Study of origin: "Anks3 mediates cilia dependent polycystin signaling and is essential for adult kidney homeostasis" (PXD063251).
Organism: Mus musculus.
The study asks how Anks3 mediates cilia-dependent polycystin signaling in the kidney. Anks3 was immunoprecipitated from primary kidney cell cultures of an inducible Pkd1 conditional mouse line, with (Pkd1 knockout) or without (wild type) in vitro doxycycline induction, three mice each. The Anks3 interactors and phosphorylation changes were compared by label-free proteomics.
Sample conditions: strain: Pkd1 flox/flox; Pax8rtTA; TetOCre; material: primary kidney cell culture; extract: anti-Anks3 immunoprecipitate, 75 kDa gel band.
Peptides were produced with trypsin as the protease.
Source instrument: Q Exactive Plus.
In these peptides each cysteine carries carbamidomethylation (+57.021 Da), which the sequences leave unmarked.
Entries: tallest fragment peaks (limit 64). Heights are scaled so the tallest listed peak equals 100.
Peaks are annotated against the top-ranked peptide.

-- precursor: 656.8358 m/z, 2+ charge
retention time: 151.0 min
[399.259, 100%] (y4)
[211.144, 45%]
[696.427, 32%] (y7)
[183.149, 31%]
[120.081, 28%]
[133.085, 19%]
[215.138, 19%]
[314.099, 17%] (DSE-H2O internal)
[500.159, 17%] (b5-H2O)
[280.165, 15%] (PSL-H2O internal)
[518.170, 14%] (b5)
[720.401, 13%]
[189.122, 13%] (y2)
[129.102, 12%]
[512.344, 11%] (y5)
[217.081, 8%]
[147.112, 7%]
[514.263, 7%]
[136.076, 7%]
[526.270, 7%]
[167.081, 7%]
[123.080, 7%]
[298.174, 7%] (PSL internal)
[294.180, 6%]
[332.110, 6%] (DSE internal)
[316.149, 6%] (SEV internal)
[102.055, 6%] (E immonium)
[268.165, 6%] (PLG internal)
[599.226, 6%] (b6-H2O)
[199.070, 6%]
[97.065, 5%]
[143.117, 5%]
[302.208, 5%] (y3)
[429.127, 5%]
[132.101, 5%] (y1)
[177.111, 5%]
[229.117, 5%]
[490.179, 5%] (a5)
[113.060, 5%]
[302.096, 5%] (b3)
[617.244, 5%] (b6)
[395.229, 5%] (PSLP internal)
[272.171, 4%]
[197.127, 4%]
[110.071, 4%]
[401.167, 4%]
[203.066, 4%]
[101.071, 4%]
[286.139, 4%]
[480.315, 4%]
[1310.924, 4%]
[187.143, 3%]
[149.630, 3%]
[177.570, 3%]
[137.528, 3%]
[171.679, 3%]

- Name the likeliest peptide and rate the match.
  1) ADDSEVPSLPLGL - almost certain

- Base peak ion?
  That's y4 at m/z 399.259, in other words the last 4 residues (PLGL), charge 1+.